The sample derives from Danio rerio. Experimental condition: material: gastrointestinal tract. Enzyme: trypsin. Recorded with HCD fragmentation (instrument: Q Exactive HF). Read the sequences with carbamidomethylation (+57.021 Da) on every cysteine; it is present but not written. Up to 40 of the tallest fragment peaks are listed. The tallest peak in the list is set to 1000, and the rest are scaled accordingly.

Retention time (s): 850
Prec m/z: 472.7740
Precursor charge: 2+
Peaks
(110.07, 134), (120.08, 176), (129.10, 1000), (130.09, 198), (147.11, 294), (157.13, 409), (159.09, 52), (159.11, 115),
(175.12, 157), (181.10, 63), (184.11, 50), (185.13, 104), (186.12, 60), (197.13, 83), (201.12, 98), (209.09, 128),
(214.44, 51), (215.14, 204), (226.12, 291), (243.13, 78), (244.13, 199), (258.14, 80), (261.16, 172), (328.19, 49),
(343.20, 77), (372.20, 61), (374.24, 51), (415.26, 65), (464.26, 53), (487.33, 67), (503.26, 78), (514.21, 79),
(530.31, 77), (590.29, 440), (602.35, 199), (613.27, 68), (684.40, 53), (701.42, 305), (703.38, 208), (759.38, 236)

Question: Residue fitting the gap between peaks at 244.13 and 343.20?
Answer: Observed difference: 99.07. Matching residue: valine (V). Residue mass: 99.07.

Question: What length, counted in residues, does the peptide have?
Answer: Residues: 8.

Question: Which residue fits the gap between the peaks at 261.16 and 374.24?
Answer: The step is 113.08; leucine or isoleucine (L/I) has residue mass 113.08 and matches it.

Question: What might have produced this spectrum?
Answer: DKVDILNK [very high]

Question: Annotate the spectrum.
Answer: y1-18 = 129.10; y1-17 = 130.09; y1 = 147.11; b2-18 = 226.12; b2 = 244.13; y2 = 261.16; internal VDI = 328.19; b3 = 343.20; y3 = 374.24; y7^2 = 415.26; prec-17^2 = 464.26; y4 = 487.33; y5 = 602.35; b6 = 684.40; y6 = 701.42

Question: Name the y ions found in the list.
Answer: y1, y2, y3, y4, y5, y6 and y7.

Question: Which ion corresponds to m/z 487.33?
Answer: For m/z 487.33, the assignment is y4: the last 4 residues (ILNK), charge 1+.

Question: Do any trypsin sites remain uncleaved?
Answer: 1, C-terminal to K2.